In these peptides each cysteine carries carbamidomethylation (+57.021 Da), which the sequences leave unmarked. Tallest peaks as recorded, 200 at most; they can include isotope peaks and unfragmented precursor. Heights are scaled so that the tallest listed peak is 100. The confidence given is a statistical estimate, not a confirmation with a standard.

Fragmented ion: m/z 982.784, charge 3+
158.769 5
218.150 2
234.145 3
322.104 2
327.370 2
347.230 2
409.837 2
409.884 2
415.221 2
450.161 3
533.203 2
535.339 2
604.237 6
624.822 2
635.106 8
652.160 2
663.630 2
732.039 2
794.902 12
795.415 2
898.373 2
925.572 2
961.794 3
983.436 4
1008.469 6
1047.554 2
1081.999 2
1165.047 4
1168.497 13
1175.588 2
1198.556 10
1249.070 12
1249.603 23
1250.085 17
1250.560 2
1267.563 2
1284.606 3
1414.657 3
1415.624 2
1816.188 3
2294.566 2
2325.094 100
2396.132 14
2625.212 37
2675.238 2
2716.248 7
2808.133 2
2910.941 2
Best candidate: SSM[Oxidation]GATAPEAQRETVFVCASCNQTLSK
Confidence: highly likely, 90%
Modified residues: oxidation on M3
Intensity explained: 66%
Cleavages seen: 11 of 26
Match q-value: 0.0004
Source protein: Protrudin (ZFYVE27, Q5T4F4)
Organism: Homo sapiens
Observed mass: 2945.330 Da
Peak annotations:
  234.145 y2
  322.104 b3
  347.230 y3
  450.161 b5
  533.203 b6-H2O
  604.237 b7-H2O
  983.436 b11-CH4SO
  1008.469 y9
  1168.497 y10
  1198.556 y21²⁺
  1249.070 y22²⁺
  1250.560 y11-NH3
  1267.563 y11
  1284.606 y23²⁺
  1414.657 y12
  1415.624 b14-H2O
  2325.094 y20
  2396.132 y21
  2625.212 y24

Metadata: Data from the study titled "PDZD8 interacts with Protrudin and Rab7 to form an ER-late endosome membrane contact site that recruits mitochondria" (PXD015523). Sample from Homo sapiens. The protease used was trypsin. The instrument used was Q Exactive Plus. Note that fragments of known charge are reported as if singly charged.